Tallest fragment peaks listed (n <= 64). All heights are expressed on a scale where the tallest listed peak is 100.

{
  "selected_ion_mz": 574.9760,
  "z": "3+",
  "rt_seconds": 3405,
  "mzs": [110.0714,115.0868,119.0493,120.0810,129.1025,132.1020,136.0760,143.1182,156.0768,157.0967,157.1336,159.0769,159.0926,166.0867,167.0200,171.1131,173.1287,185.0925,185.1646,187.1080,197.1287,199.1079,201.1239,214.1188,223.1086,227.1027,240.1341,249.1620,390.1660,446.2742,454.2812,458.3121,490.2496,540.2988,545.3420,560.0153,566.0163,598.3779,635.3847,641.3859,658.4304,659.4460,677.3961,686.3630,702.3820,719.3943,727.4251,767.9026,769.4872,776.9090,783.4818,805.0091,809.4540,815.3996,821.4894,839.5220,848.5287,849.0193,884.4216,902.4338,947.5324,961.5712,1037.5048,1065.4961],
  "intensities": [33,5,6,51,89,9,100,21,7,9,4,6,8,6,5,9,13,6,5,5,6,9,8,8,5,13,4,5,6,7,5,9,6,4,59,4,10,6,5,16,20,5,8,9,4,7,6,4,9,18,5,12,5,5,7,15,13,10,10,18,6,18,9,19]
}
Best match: AVDSRASAGSYISALRV
Estimated probability: 0.90
Monoisotopic mass: 1721.9060 Da
Intensity explained: 39%
Backbone bonds with an ion: 7 of 16
Protein: Proteasome subunit beta type-8 (PSMB8, P28062)
Position in protein: 87-103
Organism: Homo sapiens
Precursor neutral mass: 1721.906 Da
What each peak is: 136.0760 is imm(Y), 143.1182 is a2, 171.1131 is b2, 458.3121 is y4, 545.3420 is y5, 658.4304 is y6, 719.3943 is y14 2+, 767.9026 is y15-H2O 2+, 776.9090 is y15 2+, 815.3996 is b9, 821.4894 is y7, 884.4216 is b10-H2O, 902.4338 is b10, 947.5324 is y9-H2O, 1037.5048 is a11, 1065.4961 is b11

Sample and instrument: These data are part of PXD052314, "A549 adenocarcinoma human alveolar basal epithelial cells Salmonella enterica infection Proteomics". Species listed for the study: Escherichia coli and Homo sapiens. Conditions of this sample: strain: A549; material: cells. The peptides were analyzed without enzymatic digestion. Note that the data were acquired on Orbitrap Exploris 480 with HCD fragmentation.